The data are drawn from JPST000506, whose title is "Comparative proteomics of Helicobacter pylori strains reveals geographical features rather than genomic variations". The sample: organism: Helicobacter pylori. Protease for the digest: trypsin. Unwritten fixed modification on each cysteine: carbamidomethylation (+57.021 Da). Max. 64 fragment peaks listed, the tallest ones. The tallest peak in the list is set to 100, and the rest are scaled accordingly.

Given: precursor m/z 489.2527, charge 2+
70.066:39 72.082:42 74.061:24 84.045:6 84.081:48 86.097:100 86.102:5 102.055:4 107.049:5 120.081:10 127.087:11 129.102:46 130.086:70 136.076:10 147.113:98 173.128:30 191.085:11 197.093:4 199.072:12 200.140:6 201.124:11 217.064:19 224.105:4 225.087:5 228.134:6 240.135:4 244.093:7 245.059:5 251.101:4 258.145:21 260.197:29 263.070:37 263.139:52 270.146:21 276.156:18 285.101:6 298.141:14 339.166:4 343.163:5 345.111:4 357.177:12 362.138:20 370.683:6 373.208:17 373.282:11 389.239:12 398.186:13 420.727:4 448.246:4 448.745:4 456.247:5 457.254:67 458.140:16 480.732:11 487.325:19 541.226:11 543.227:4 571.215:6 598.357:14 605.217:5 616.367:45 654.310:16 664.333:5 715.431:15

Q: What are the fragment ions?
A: 72.082 imm V; 84.045 imm E-H2O; 84.081 imm K-NH3; 86.097 imm L/I; 102.055 imm E; 129.102 y_1-H2O; 130.086 y_1-NH3; 147.113 y_1; 199.072 b_2-CH4SO; 200.140 int(NL-CO); 228.134 int(NL); 244.093 int(EN); 245.059 b_2-H2O; 260.197 y_2; 263.070 b_2; 298.141 b_3-CH4SO; 339.166 int(ENL-H2O); 343.163 int(VEN); 357.177 int(ENL); 362.138 b_3; 373.282 y_3; 456.247 int(VENL); 457.254 prec-CH4SO++; 487.325 y_4; 541.226 b_5-CH4SO; 598.357 y_5-H2O; 616.367 y_5; 654.310 b_6-CH4SO; 715.431 y_6

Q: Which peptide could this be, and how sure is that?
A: M[+15.9949]DVENLIK (0.99)